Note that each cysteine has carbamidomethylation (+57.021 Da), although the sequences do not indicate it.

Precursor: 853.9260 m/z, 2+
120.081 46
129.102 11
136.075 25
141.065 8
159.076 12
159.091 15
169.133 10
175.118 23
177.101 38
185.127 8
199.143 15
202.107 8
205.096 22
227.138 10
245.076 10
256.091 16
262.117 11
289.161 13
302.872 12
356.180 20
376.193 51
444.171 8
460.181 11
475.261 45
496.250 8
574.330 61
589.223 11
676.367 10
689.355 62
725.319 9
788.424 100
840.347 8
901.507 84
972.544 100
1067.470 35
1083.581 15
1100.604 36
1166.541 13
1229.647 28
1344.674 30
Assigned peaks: y1 +R at 175.118, y2 +N at 289.161, y3 +S at 376.193, y4 +V at 475.261, y5 +V at 574.330, y6 +D at 689.355, y7 +V at 788.424, y8 +I at 901.507, y9 +A at 972.544, y10 +Q at 1100.604, y11 +E at 1229.647, y12 +D at 1344.674, b2 +GF at 205.096, b3 +G at 262.117, y10-NH3 at 1083.581, b5-H2O at 460.181, b6-H2O at 589.223, a2 at 177.101, GT-H2O internal at 141.065, GT internal at 159.076, AI internal at 185.127, VV internal at 199.143, DE internal at 245.076, DEQA internal at 444.171, F immonium at 120.081
Putative peptide: GFGTDEQAIVDVVSNR, fairly high
Mods: none; Monoisotopic mass: 1705.8271 Da; Share of listed intensity explained: 80%; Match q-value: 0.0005; Observed mass: 1705.837 Da; Order not fixed by the main ion series: G1-F2

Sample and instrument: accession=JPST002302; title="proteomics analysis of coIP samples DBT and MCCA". Sample from Mus musculus. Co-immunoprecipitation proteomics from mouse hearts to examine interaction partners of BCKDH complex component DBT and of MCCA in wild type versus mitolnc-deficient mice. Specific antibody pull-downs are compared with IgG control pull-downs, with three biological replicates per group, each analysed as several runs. The sample: genotype: wild type; treatment: anti-MCCA antibody pull-down. Digestion enzyme: trypsin. The instrument in this experiment was Q Exactive; ions were fragmented by HCD.